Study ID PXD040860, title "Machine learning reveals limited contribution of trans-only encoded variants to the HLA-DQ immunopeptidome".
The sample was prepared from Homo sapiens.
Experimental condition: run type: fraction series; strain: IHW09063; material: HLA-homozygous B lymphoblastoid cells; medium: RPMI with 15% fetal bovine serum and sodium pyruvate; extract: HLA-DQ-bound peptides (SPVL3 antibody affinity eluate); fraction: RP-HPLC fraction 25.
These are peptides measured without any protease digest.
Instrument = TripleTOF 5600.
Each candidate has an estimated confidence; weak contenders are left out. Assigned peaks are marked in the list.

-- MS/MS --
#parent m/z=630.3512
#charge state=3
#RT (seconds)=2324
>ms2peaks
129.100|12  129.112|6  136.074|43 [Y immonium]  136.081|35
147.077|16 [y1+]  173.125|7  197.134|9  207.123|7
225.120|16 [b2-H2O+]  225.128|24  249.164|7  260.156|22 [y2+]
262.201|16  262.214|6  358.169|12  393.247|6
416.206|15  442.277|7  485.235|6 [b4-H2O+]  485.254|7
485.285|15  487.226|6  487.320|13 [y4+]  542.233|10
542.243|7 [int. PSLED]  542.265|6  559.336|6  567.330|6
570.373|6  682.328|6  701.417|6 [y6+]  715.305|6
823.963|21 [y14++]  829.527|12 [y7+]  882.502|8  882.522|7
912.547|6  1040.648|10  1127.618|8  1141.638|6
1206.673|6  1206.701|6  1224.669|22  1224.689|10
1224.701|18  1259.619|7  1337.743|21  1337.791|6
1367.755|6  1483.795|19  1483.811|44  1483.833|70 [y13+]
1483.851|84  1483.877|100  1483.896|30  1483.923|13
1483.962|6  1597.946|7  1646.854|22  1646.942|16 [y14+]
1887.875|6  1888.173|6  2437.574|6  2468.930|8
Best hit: (ac)-SLYPSLEDLKVDKVIQ
Match confidence: good, 90%
Other contenders: nothing close
Molecular formula: C86H141N19O28 | Calculated monoisotopic mass: 1888.0193 Da | Bonds covered: 7 of 15 | Organism: Homo sapiens | Observed mass: 1888.032 Da | Order taken from the database: S1-L2, P4-L9, V11-D12, K13-V14